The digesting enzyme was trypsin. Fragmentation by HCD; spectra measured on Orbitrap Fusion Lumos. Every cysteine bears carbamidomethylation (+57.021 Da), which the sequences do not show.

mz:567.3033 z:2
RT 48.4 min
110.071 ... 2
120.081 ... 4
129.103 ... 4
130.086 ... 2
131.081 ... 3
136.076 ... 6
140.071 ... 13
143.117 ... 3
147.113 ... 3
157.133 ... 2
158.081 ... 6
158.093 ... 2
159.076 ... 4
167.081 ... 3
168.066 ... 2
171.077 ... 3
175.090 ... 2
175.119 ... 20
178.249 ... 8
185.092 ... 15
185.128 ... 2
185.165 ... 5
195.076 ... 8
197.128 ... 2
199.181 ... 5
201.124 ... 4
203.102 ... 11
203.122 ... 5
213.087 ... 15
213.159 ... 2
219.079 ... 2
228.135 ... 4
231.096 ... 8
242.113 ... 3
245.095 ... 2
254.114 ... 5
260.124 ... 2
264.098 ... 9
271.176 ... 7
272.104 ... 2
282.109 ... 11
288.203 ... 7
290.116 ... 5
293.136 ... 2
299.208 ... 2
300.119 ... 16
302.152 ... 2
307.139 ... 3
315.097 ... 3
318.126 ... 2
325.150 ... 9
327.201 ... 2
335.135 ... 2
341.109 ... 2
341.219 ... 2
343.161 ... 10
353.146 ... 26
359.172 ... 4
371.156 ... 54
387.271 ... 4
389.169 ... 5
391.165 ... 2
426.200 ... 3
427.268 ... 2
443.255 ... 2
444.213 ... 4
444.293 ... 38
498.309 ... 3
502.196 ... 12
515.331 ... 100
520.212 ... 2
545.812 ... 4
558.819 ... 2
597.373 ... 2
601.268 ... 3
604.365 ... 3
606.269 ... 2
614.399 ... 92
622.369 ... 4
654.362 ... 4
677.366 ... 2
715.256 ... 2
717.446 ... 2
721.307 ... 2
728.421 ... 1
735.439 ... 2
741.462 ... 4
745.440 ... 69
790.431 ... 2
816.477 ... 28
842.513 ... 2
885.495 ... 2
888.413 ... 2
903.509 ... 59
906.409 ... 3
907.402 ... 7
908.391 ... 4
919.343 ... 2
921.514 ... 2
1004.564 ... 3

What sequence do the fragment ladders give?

The 2+ precursor ion, m/z 567.3033, has neutral mass 1132.592 Da.

y series, reading in from the C-terminus, initial value water plus a proton (19.018):
y1 175.119: +156.101 = R
y2 288.203: +113.084 = L/I
y3 387.271: +99.068 = V
y4 444.293: +57.022 = G
y5 515.331: +71.038 = A
y6 614.399: +99.068 = V
y7 745.440: +131.041 = M
y8 816.477: +71.037 = A
y9 903.509: +87.032 = S
y10 1004.564: +101.055 = T
From: last y ion; to: whole peptide (MH+); difference: 129.04 = E

b fragments, read from the N-terminus, starting with one proton (1.007):
b2 231.096: +230.089 = a gap (could be E + T, in either order)
b3 318.126: +87.030 = S
b4 389.169: +71.043 = A
b5 520.212: +131.043 = M

Match = ETSAMVAGVLR, mass (calc.) = 1132.591 Da. Note that the steps do not separate L from I.

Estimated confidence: almost certain
Fragment assignments: 175.119 is y1; 288.203 is y2; 387.271 is y3; 444.293 is y4; 515.331 is y5; 614.399 is y6; 745.440 is y7; 816.477 is y8; 903.509 is y9; 1004.564 is y10; 231.096 is b2; 318.126 is b3; 389.169 is b4; 520.212 is b5; 158.093 is y1-NH3; 271.176 is y2-NH3; 427.268 is y4-NH3; 498.309 is y5-NH3; 597.373 is y6-NH3; 885.495 is y9-H2O; 443.255 is y9-H2O 2+; 213.087 is b2-H2O; 300.119 is b3-H2O; 371.156 is b4-H2O; 502.196 is b5-H2O; 601.268 is b6-H2O; 203.102 is a2; 131.081 is int SA-CO; 159.076 is int SA; 185.165 is int VL-CO; 213.159 is int VL; 228.135 is int VAG; 242.113 is int TSA-H2O; 260.124 is int TSA; 272.104 is int SAM-H2O; 290.116 is int SAM; 302.152 is int AMV; 327.201 is int VAGV; 341.219 is int AGVL; 391.165 is int TSAM